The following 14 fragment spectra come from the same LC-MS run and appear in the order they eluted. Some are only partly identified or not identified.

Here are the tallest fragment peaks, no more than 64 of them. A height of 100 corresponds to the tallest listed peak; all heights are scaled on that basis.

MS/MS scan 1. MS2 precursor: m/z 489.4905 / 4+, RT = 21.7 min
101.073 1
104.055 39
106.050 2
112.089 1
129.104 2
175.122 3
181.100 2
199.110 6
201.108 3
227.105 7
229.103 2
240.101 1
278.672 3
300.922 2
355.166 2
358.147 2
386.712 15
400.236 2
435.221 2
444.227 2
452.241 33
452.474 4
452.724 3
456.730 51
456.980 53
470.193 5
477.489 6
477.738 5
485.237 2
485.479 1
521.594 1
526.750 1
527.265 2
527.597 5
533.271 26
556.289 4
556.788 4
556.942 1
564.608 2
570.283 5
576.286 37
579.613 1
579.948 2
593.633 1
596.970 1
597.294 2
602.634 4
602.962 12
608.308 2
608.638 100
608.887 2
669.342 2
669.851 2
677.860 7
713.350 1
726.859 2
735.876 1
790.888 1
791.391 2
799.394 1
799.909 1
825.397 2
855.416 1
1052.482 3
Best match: MPEQN[+0.9840]SRPQNSERPQR
ID confidence: more likely than not
Runners-up: MPEQNSRPQN[+0.9840]SERPQR (less likely); MPEQ[+0.9840]NSRPQNSERPQR (less likely)
The doubt is over which residue is modified.
Explained peaks (first sequence): y(15)^3 = 608.638, y(15)^4 iso1 = 456.980, y(15)^4 = 456.730, M immonium = 104.055, y(14)^3 = 576.286, y(11)^3 = 452.241, y(13)^3 = 533.271, y(6)^2 = 386.712, y(11)^2 = 677.860, internal-PE = 227.105, internal-PE-28 = 199.110, internal-PEQN[+0.9840] = 470.193, y(9)^2 iso1 = 556.788, y(9)^2 = 556.289, y(1) = 175.122, a(2) = 201.108, y(4)^2 = 278.672, y(3) = 400.236, y(13)-17^2 iso1 = 791.391, y(11)-17^2 = 669.342, y(12)-17^2 = 726.859, internal-PEQ = 355.166, p-17^4 = 485.237, b(2) = 229.103, b(3) = 358.147, y(7)-17^2 = 435.221, y(13)-17^2 = 790.888, y(14)-17^2 = 855.416, R-17 immonium = 112.089, Q immonium = 101.073

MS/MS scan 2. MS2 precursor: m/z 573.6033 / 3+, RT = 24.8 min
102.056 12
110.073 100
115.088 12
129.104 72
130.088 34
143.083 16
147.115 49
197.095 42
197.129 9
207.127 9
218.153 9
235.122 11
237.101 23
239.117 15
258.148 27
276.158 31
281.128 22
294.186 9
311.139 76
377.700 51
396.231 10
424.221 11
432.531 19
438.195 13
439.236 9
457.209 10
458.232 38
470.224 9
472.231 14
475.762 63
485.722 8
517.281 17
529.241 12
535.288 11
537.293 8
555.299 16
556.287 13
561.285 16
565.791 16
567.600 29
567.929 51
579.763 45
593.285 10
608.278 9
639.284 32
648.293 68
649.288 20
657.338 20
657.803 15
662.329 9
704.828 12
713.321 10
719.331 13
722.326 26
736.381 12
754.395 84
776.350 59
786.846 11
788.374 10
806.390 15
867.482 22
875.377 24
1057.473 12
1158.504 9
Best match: VN[-17.0265]NIHTSGHGGQEEEK
ID confidence: more likely than not
Runners-up: VNN[-17.0265]IHTSGHGGQEEEK (less likely)
The doubt is over which residue is modified.
Explained peaks (first sequence): H immonium = 110.073, b(3) = 311.139, y(1)-18 = 129.104, y(12)^2 = 648.293, y(7) = 776.350, p-17^3 = 567.929, y(1) = 147.115, y(11)^2 = 579.763, b(2) = 197.095, y(1)-17 = 130.088, y(12)-18^2 = 639.284, y(2) = 276.158, p-18^3 = 567.600, y(2)-18 = 258.148, b(14)^2 = 722.326, b(13)-17^2 = 649.288, b(5) = 561.285, b(13)^2 = 657.803, internal-HT = 239.117, b(8) = 806.390, b(9)^2 = 472.231, y(6) = 719.331, E immonium = 102.056, y(10) = 1057.473, y(13)^2 = 704.828, b(4) = 424.221, b(15)^2 = 786.846, b(12)^2 = 593.285, b(14)-18^2 = 713.321, a(4) = 396.231, y(8)^2 = 457.209, b(8)-18 = 788.374, y(11) = 1158.504, y(13)^3 = 470.224, internal-IHTS = 439.236, b(6) = 662.329, y(9)^2 = 485.722

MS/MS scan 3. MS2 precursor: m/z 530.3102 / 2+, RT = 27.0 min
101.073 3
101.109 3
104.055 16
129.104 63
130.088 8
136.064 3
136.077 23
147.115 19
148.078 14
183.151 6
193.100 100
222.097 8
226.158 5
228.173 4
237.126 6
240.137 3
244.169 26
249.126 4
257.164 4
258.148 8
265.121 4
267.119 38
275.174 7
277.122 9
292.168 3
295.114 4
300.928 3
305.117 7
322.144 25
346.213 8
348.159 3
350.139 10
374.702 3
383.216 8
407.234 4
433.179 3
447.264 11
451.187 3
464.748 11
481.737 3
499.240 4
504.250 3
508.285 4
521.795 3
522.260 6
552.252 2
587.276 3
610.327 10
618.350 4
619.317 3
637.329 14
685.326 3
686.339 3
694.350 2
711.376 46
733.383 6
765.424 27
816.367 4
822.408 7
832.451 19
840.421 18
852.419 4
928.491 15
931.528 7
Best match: KVVDATEAVK
ID confidence: more likely than not
Explained peaks: y(1)-18 = 129.104, y(1) = 147.115, y(8) = 832.451, y(1)-17 = 130.088, y(9) = 931.528, y(7) = 733.383, b(2) = 228.173, y(6) = 618.350, a(1) = 101.109, p-17^2 = 521.795

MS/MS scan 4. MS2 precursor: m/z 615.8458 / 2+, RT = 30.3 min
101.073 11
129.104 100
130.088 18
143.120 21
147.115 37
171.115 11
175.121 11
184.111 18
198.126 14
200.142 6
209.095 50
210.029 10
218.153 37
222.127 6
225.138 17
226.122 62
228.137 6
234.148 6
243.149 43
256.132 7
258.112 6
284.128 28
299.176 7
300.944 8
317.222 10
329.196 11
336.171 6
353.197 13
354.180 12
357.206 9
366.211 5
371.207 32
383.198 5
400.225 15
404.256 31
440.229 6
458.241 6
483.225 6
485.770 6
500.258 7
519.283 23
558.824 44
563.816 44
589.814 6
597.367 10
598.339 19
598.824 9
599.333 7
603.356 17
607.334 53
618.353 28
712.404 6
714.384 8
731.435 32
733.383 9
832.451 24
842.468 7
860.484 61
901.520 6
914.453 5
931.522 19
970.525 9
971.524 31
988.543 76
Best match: NKQELVDSVAK
ID confidence: almost certain
Explained peaks: y(1)-18 = 129.104, y(9) = 988.543, b(2)-17 = 226.122, y(8) = 860.484, p-17^2 = 607.334, y(10)^2 = 558.824, b(2) = 243.149, y(2) = 218.153, y(1) = 147.115, b(3) = 371.207, y(7) = 731.435, y(9)-17 = 971.524, y(4) = 404.256, y(6) = 618.353, y(5) = 519.283, internal-VA-28 = 143.120, y(1)-17 = 130.088, b(2)-18 = 225.138, b(3)-18 = 353.197, b(3)-17 = 354.180, Q immonium = 101.073, internal-VA = 171.115, y(3) = 317.222, y(9)-18 = 970.525, b(4) = 500.258, y(8)-18 = 842.468, y(9)-18^2 = 485.770, y(2)-18 = 200.142, b(4)-17 = 483.225, internal-QE = 258.112, b(6) = 712.404

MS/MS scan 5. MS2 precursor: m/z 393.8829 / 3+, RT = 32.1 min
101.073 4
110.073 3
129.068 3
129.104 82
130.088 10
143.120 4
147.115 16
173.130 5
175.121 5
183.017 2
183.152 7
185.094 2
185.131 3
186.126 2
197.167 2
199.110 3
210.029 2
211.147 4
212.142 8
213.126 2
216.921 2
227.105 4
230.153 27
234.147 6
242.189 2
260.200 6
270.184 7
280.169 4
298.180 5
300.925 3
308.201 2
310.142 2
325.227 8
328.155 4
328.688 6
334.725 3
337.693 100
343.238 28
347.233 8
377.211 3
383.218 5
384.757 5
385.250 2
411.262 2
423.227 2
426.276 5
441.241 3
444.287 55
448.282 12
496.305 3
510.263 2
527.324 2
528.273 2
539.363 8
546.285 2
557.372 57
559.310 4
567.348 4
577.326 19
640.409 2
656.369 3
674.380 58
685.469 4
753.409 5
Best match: IESYKDPSLK
ID confidence: highly likely
Explained peaks: y(1)-18 = 129.104, y(4) = 444.287, y(1) = 147.115, y(1)-17 = 130.088, y(3) = 347.233, y(2) = 260.200, y(4)-18 = 426.276, y(5) = 559.310, y(2)-18 = 242.189

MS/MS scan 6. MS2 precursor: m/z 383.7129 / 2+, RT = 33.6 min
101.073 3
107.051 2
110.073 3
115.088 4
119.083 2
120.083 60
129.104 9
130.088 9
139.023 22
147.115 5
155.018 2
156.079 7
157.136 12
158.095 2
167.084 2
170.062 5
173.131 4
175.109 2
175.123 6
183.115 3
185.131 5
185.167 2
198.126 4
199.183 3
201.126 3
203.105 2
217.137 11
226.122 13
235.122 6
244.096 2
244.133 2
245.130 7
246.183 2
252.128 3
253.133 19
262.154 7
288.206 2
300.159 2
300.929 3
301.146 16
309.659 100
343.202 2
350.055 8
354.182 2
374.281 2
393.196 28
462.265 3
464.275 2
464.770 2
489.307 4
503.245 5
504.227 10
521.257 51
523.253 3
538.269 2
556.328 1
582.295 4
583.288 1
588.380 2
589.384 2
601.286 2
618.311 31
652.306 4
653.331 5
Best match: LADITPH
ID confidence: more likely than not
Explained peaks: y(2) = 253.133, a(2) = 157.136, y(1) = 156.079, y(2)-18 = 235.122, b(2) = 185.131, y(6) = 653.331, y(5) = 582.295, H immonium = 110.073, b(3) = 300.159, y(3) = 354.182

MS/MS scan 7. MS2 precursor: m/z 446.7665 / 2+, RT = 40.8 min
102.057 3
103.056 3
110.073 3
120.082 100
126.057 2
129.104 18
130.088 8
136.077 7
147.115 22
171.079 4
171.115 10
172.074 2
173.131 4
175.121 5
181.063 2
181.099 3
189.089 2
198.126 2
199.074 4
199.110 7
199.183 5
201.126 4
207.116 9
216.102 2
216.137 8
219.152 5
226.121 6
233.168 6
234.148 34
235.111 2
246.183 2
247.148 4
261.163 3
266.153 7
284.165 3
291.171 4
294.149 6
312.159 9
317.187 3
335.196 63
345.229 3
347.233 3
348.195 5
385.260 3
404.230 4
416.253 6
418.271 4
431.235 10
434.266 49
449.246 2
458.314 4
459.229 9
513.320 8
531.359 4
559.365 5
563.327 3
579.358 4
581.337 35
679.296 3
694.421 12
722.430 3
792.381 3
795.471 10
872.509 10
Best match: PTYLALSK
ID confidence: almost certain
Explained peaks: y(2) = 234.148, y(1) = 147.115, y(1)-18 = 129.104, y(6) = 694.421, a(2) = 171.115, y(7) = 795.471, y(2)-18 = 216.137, y(1)-17 = 130.088, b(2) = 199.110, Y immonium = 136.077, internal-YLA = 348.195, y(4)-17^2 = 201.126, y(4) = 418.271, y(5) = 531.359, y(3) = 347.233, b(2)-18 = 181.099, internal-TYLA = 449.246

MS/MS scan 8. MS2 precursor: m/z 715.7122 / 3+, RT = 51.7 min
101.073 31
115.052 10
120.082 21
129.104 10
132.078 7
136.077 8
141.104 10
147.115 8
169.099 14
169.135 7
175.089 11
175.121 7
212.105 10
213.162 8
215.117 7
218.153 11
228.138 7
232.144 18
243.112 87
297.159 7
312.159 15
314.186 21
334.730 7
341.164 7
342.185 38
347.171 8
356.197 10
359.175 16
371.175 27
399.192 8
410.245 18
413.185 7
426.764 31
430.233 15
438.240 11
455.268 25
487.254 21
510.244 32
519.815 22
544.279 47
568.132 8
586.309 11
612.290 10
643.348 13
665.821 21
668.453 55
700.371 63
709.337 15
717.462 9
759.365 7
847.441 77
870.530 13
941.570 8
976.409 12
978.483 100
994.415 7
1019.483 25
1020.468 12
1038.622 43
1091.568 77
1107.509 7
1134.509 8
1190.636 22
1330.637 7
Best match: ENGKYEDGTIPAW[+15.9949]PVIIAR
ID confidence: about even
Explained peaks: y(6) = 668.453, y(9) = 1038.622, y(9)^2 = 519.815, y(7) = 870.530, b(9)-18 = 976.409, Y immonium = 136.077, y(8) = 941.570, b(9) = 994.415, y(6)^2 = 334.730, y(1) = 175.121, b(10) = 1107.509

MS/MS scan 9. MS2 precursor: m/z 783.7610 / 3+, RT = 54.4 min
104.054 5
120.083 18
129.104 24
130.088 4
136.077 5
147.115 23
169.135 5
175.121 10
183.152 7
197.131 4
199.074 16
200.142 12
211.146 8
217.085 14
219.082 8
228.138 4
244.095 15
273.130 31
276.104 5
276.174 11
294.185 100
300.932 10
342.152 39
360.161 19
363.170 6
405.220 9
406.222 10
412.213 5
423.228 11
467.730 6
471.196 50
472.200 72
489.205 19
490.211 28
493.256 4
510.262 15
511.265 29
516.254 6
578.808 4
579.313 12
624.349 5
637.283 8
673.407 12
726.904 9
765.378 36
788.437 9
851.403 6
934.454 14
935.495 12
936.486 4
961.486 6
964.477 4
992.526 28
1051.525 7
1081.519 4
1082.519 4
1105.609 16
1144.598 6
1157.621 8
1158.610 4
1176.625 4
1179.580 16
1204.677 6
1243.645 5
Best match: KYTNANNQPLVIGFDGTNLIR picked at isotope +1
ID confidence: highly likely
Explained peaks: y(9) = 992.526, F immonium = 120.083, y(10) = 1105.609, b(8) = 934.454, y(6) = 673.407, y(8) = 935.495, y(1) = 175.121, y(7) = 788.437, b(8)^2 = 467.730, b(10) = 1144.598, y(11) = 1204.677, b(9)^2 = 516.254, Y immonium = 136.077, b(11) = 1243.645

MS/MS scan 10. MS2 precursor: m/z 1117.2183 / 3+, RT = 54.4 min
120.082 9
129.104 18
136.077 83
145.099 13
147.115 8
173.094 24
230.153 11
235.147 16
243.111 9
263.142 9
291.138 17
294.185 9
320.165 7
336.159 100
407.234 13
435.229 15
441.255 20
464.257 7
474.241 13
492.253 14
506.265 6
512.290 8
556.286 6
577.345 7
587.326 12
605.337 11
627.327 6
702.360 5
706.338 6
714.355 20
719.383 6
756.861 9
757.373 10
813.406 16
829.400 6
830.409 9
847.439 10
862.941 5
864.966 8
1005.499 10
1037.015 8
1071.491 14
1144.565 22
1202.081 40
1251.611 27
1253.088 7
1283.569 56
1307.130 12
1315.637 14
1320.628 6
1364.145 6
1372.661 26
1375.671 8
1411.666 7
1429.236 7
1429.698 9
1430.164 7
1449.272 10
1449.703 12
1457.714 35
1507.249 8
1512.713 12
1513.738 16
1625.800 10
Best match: TAYVGLNQVDSQNSFVITKPDNQDSADFFK picked at isotope +1
ID confidence: almost certain
Explained peaks: b(3) = 336.159, Y immonium = 136.077, y(11) = 1283.569, y(21)^2 = 1202.081, y(26)^2 = 1457.714, y(22)^2 = 1251.611, y(24)^2 = 1372.661, b(2) = 173.094, y(20)^2 = 1144.565, y(6) = 714.355, y(3) = 441.255, y(1)-18 = 129.104, internal-YV-28 = 235.147, y(14)^2 = 813.406, b(4) = 435.229, b(5) = 492.253, y(23)^2 = 1315.637, y(9) = 1071.491, a(2) = 145.099, b(5)-18 = 474.241, a(4) = 407.234, y(13) = 1512.713, b(6)-18 = 587.326, y(23)-17^2 = 1307.130, internal-TK = 230.153, b(6) = 605.337, b(8) = 847.439, y(14) = 1625.800, y(13)^2 = 756.861, F immonium = 120.082, internal-YV = 263.142, y(2) = 294.185, internal-NQ = 243.111, b(8)-17 = 830.409, y(18)^2 = 1037.015, y(1) = 147.115, y(27)^2 = 1507.249, a(6) = 577.345, y(12) = 1411.666, a(5) = 464.257, internal-YVG = 320.165, y(4) = 556.286, y(12)^2 = 706.338, y(5) = 627.327, b(7) = 719.383, y(24)-17^2 = 1364.145, b(7)-17 = 702.360, y(15)^2 = 862.941

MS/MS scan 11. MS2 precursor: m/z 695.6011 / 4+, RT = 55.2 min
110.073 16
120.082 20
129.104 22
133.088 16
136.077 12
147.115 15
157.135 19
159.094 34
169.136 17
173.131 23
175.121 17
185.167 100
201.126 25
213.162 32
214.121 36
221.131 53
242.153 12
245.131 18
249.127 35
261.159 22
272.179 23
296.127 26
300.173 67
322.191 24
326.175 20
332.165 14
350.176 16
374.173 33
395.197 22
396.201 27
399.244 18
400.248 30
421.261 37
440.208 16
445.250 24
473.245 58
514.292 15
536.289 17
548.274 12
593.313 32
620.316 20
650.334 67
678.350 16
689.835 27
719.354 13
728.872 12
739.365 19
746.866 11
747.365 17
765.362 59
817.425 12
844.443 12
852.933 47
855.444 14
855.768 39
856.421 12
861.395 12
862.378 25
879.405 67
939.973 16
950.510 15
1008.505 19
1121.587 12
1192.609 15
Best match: TFTYALDKDHWVIGGPVNN[+0.9840]GGDVFR
ID confidence: almost certain
Explained peaks: internal-VI-28 = 185.167, y(8) = 879.405, y(6) = 650.334, y(7) = 765.362, a(2) = 221.131, b(15)^2 = 852.933, y(3) = 421.261, internal-VN = 214.121, b(2) = 249.127, W immonium = 159.094, y(5) = 593.313, internal-VI = 213.162, b(11)^2 = 689.835, y(8)-17 = 862.378, y(2) = 322.191, F immonium = 120.082, b(12)^2 = 739.365, internal-WVI = 399.244, y(1) = 175.121, y(4) = 536.289, H immonium = 110.073, y(8)^2 = 440.208, b(3) = 350.176, b(3)-18 = 332.165, y(8)-18 = 861.395, Y immonium = 136.077

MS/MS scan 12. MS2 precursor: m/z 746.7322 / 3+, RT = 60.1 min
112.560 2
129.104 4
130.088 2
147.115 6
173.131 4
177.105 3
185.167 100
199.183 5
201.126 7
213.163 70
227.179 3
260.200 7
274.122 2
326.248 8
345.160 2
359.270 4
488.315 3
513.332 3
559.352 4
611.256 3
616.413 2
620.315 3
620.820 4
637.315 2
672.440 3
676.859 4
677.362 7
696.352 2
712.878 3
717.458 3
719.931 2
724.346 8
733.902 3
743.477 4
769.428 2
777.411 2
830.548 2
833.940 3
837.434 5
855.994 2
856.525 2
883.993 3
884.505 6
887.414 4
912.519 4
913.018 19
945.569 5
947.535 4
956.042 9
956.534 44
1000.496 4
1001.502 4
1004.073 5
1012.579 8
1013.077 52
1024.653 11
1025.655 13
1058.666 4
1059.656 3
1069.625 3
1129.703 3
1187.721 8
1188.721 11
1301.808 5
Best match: AQQREASLALGDVGTSRYWK picked at isotope +2
ID confidence: about even
Runners-up: AAKNAAFNALKIYDEEEVNK (less likely)
More than one sequence is compatible with the scan.
Explained peaks (first sequence): y(12)^2 iso1 = 677.362, y(1) = 147.115, y(12)^2 = 676.859, b(12)^2 = 620.820, y(1)-18 = 129.104, y(1)-17 = 130.088

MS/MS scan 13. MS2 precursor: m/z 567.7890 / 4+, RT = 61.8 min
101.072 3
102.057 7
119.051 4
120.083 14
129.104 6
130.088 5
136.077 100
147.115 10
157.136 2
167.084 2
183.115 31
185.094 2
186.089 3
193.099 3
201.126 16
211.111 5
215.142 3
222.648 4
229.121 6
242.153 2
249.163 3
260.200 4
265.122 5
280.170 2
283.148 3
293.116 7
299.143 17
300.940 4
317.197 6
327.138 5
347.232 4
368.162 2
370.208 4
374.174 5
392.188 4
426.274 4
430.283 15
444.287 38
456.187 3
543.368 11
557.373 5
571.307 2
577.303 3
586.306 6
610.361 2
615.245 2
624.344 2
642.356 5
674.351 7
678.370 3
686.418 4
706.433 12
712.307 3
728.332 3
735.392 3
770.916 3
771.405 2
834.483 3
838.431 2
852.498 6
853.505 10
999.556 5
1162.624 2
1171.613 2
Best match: EVYYEANAITYLQELPSIK, carrying an aluminium ion in place of three protons (+23.958 Da) at an undetermined site
ID confidence: about even
Explained peaks: Y immonium = 136.077, y(4) = 444.287, internal-YY-28 = 299.143, a(2) = 201.126, y(1) = 147.115, a(1) = 102.057, internal-YE = 293.116, y(1)-18 = 129.104, b(2) = 229.121, internal-TY = 265.122, b(3)-18 = 374.174, b(2)-18 = 211.111, internal-YY = 327.138, y(1)-17 = 130.088, y(5) = 557.373, y(2) = 260.200, y(4)^2 = 222.648, y(4)-18 = 426.274, y(3) = 347.232, b(3) = 392.188, internal-AN = 186.089, internal-IT = 215.142, Q immonium = 101.072, internal-PS-18 = 167.084, y(7) = 838.431, internal-LQ = 242.153, internal-PS = 185.094

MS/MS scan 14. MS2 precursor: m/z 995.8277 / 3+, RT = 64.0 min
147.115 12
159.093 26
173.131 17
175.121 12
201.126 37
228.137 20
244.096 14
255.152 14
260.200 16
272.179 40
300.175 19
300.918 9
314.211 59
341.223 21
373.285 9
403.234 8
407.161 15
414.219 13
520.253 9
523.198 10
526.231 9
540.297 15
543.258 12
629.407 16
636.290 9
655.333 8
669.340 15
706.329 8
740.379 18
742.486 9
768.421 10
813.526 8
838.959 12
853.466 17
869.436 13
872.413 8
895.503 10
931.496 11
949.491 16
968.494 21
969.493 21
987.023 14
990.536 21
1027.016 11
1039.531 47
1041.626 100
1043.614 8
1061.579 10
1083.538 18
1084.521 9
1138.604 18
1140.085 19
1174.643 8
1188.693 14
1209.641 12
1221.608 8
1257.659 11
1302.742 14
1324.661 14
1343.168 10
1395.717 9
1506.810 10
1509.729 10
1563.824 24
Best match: WLNEYLNNSIDLNADAVADLAEHVER picked at isotope +1
ID confidence: almost certain
Explained peaks: y(9) = 1039.531, a(2) = 272.179, internal-SI = 201.126, W immonium = 159.093, y(18)^2 = 969.493, y(8) = 968.494, internal-LN = 228.137, b(2) = 300.175, y(21)^2 = 1140.085, y(6) = 740.379, y(10) = 1138.604, y(20)^2 = 1083.538, internal-SI-28 = 173.131, y(7) = 853.466, internal-NEY = 407.161, y(4) = 540.297, y(5) = 669.340, internal-NE = 244.096, y(12) = 1324.661, y(16)^2 = 869.436, b(3) = 414.219, b(4) = 543.258, y(1) = 175.121, y(11) = 1209.641, y(14) = 1509.729, y(24)^2 = 1343.168, y(13) = 1395.717, b(4)-17 = 526.231, b(5) = 706.329, y(22)^2 = 1221.608, y(3) = 403.234

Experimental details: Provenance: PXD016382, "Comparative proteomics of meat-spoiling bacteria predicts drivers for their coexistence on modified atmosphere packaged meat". Conditions of this sample: material: bacterial cells; medium: meat simulation medium; time: exponential growth phase. The protease used was trypsin. The mass spectrometer used was Q Exactive HF-X, with HCD as the fragmentation method.